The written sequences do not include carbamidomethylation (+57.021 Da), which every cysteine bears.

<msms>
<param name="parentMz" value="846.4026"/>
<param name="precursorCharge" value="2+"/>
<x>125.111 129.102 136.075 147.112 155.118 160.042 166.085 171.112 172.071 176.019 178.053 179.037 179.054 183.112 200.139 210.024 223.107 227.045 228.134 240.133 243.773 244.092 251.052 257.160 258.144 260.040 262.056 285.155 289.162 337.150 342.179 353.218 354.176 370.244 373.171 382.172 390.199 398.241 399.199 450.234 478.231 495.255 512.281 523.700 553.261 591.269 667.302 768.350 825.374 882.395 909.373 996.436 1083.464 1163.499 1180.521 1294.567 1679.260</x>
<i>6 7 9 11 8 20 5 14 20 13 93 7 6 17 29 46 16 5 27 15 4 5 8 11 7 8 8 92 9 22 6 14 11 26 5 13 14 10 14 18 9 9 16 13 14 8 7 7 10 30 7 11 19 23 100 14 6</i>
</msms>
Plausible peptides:
1) IGNINPSNGGTNYNEK (confident, 99%)
Mods: none | Monoisotopic mass: 1690.7911 Da | Precursor neutral mass: 1690.791 Da | Specificity: one end was not made by the enzyme | Order taken from the database: I1-G2, N14-E15
Fragment ions:
| m/z | ion |
|---|---|
| 147.112 | y1 |
| 390.199 | y3 |
| 553.261 | y4 |
| 667.302 | y5 |
| 768.350 | y6 |
| 825.374 | y7 |
| 882.395 | y8 |
| 996.436 | y9 |
| 1083.464 | y10 |
| 1180.521 | y11 |
| 1294.567 | y12 |
| 171.112 | b2 |
| 285.155 | b3 |
| 398.241 | b4 |
| 512.281 | b5 |
| 129.102 | y1-H2O |
| 258.144 | y2-H2O |
| 373.171 | y3-NH3 |
| 1163.499 | y11-NH3 |
| 495.255 | b5-NH3 |
| 257.160 | a3 |
| 370.244 | a4 |
| 172.071 | int(GN) |
| 200.139 | int(NI-CO) |
| 228.134 | int(NI) |
| 244.092 | int(NE) |
| 342.179 | int(NIN) |
| 399.199 | int(GNIN) |
| 136.075 | Imm-Y |

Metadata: Organism of origin: Mus musculus. Sample details: strain: C57BL/6J; material: testis; time: 8 weeks of age; extract: calmodulin immunoprecipitation eluate. The proteins were cleaved with trypsin. Note that the instrument was Q Exactive HF. Note that fragments of known charge are reported as if singly charged.